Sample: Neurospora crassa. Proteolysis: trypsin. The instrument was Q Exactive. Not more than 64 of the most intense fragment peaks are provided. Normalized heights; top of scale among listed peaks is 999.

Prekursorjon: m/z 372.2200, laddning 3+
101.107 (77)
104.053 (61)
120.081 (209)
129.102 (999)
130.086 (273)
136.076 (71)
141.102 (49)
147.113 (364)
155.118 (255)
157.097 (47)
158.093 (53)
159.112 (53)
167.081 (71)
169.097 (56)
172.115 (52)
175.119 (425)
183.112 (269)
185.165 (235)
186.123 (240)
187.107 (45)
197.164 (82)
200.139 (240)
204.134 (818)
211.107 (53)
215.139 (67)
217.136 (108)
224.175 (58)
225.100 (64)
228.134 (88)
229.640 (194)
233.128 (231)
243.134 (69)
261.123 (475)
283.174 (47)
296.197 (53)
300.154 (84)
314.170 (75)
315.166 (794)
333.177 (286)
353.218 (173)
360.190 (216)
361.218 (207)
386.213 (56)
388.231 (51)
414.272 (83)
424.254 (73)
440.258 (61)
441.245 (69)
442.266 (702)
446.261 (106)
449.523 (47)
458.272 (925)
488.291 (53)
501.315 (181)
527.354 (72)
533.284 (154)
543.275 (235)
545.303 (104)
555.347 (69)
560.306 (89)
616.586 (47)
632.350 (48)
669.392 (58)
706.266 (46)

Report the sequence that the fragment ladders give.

For precursor m/z 372.2200 and charge 3+: neutral mass 1113.638 Da.

y series | from C-terminus | start H2O + H+ (19.018):
y1 147.113: +128.095 = K
y2 204.134: +57.021 = G
y3 333.177: +129.043 = E
y4 446.261: +113.084 = L/I
y5 560.306: +114.045 = N
MH+ exceeds the last y ion by 554.34, corresponding to a gap that this step does not resolve

The b series is read from the N-terminus and starts from a proton (1.007):
b 442.266: +441.259 = a gap that this step does not resolve
b 555.347: +113.081 = L/I
b 669.392: +114.045 = N

Combined: {441.259}LNLEGK. These steps give only the mass of each gap. L = Leu or Ile.

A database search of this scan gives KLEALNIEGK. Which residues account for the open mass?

441.259 Da is KLEA, whose residues add up to 441.259.
Peptide mass: 1113.639 Da (calculated).

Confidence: 99%
Annotation: y1 at 147.113; y2 at 204.134; y3 at 333.177; y4 at 446.261; y5 at 560.306; b4 at 442.266; b5 at 555.347; b6 at 669.392; y1-H2O at 129.102; y1-NH3 at 130.086; y2-H2O at 186.123; y2-NH3 at 187.107; y3-H2O at 315.166; y5-NH3 at 543.275; b2-H2O at 224.175; b3-H2O at 353.218; b4-H2O at 424.254; a1 at 101.107; a4 at 414.272; a5 at 527.354; int IEG at 300.154; int LEA at 314.170